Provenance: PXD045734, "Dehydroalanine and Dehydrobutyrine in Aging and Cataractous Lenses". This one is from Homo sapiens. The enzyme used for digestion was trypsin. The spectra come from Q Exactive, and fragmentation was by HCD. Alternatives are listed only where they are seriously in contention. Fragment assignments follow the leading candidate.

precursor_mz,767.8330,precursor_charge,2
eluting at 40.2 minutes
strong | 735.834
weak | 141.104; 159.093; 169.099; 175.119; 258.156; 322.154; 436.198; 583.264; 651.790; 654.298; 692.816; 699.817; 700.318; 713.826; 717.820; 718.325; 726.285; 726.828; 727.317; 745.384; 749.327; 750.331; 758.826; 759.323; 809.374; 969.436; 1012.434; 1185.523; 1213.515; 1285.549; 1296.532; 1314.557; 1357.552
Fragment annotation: no ion series assigned
Potential peptides: no reliable match
Measured neutral mass: 1533.651 Da